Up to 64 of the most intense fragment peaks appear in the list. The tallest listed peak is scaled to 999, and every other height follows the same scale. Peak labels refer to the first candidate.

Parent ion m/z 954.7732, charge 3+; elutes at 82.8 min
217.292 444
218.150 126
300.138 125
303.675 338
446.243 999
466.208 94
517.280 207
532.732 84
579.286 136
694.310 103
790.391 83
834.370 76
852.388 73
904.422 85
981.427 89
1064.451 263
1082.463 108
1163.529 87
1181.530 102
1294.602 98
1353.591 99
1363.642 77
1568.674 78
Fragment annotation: y2 (218.150); y4 (446.243); y5 (517.280); y7 (790.391); y8 (904.422); y12 (1353.591); y15 (1568.674); b4 (466.208); b5 (579.286); b6 (694.310); b8 (852.388); b9 (981.427); b10 (1082.463); b11 (1181.530); b12 (1294.602); b8-H2O (834.370); b10-H2O (1064.451); b10-H2O^2 (532.732); b11-H2O (1163.529); b13-H2O (1363.642); int APM (300.138)
Suggested sequence: NHDVLDGTETVISGASC(+57.02)TTNC(+57.02)LAPMAK, firm, 98%
Theoretical neutral mass: 2861.2994 Da; Mass error: -0.6 ppm; Bonds covered: 14 of 26; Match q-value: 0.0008; From protein: Glyceraldehyde-3-phosphate dehydrogenase (gapC, Q8DVV3); Cleavage: one end was not made by the enzyme; Order not fixed by the main ion series: N1-V4, G7-T8, S13-A15, S16-T19, C21-L22, P24-M25, A26-K27

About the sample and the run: Derived from Streptococcus mutans serotype C. Sample conditions: material: cytoplasmic membrane; medium: Terleckyj defined medium; genotype: wild type. Protease for the digest: trypsin. Measured on Q Exactive HF.